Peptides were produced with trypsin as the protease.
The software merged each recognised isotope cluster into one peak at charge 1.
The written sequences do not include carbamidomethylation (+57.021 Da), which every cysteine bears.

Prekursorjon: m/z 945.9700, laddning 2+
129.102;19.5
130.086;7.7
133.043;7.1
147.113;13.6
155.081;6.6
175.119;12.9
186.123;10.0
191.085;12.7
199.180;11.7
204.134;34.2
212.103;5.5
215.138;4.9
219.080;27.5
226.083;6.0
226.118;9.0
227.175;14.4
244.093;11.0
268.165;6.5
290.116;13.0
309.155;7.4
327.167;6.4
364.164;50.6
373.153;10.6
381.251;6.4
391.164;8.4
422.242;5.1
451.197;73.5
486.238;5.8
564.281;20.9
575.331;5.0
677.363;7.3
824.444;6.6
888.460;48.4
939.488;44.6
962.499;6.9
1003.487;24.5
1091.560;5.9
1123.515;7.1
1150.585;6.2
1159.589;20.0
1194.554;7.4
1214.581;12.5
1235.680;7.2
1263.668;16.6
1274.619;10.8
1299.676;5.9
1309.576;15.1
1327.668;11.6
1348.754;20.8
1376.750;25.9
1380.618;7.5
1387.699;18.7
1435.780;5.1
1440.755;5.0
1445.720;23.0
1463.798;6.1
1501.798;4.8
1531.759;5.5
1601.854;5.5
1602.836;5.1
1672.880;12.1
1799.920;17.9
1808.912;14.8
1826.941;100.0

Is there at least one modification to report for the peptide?
Yes, it carries oxidation on M1.

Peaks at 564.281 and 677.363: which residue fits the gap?
Here the gap is 113.082, a match for leucine or isoleucine (L/I) with its residue mass of 113.084.

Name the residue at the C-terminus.
K, that is, lysine.

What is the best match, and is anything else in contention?
M[Oxidation]AATILDRDPNLLSCGK
P(correct): 0.99

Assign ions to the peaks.
y1-H2O: 129.102
y1-NH3: 130.086
Imm-C(cam): 133.043
y1: 147.113
b2-CH4SO: 155.081
y2-H2O: 186.123
a2: 191.085
int(IL-CO): 199.180
y2: 204.134
int(PN): 212.103
int(TI): 215.138
b2: 219.080
b3-CH4SO: 226.118
int(IL): 227.175
b3: 290.116
b4-CH4SO: 327.167
y3: 364.164
b4-H2O: 373.153
b4: 391.164
y4: 451.197
b5-H2O: 486.238
y5: 564.281
y6: 677.363
b8: 888.460
b9-CH4SO: 939.488
b9: 1003.487
b11-CH4SO: 1150.585
y10: 1159.589
b11: 1214.581
b12-CH4SO: 1263.668
y11: 1274.619
a12: 1299.676
b12: 1327.668
b13-CH4SO: 1376.750
y12: 1387.699
b13: 1440.755
y15: 1672.880

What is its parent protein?
NFX1-type zinc finger-containing protein 1 isoform X1 (LOC118268862, A0A9R0EJV6, Spodoptera frugiperda), residues 446 to 462 (shared; other genes: 1).

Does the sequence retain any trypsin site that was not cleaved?
Yes, 1: after R8.